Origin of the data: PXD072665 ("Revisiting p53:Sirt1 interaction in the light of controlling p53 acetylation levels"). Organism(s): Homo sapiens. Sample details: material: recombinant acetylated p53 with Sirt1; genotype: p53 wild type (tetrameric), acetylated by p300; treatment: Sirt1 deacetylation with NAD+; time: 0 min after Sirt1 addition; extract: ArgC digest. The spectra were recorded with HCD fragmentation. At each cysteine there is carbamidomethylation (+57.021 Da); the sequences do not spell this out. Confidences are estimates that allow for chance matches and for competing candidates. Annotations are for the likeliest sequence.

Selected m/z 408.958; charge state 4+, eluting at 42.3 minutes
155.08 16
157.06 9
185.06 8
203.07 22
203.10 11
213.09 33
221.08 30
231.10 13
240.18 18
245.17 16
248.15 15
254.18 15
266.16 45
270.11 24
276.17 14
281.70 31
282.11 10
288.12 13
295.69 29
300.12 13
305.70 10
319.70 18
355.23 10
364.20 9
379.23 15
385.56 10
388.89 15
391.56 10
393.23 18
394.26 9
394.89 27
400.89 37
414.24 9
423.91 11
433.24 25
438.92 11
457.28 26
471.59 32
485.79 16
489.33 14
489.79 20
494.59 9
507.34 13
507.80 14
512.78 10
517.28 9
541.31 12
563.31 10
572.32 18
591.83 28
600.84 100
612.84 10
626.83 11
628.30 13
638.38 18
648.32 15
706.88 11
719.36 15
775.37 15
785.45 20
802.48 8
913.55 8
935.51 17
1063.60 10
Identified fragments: 155.08: int. GP; 203.07: y2-H2O; 203.10: int. TE-CO; 213.09: int. PD; 221.08: y2; 231.10: int. TE; 245.17: b4-H2O++; 248.15: b2-H2O; 254.18: b4++; 266.16: b2; 270.11: int. GPD; 276.17: int. FK; 282.11: int. PDS-H2O; 288.12: int. TEG; 300.12: int. PDS; 319.70: b5++; 393.23: b6++; 394.26: b3; 400.89: b10+++; 433.24: b11+++; 457.28: b7++; 471.59: b12+++; 489.33: b4-H2O; 507.34: b4; 507.80: b8++; 572.32: b9++; 591.83: b10-H2O++; 600.84: b10++; 638.38: b5; 706.88: b12++; 785.45: b6; 913.55: b7
Best candidate: HKKLMFKTEGPDSD [99%]
PTMs: none
Cleavages seen: 11 of 13
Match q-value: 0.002
Source protein: Cellular tumor antigen p53 (TP53, P04637)
Residues: 380-393
Precursor neutral mass: 1631.803 Da
Order not fixed by the main ion series: H1-K2, S13-D14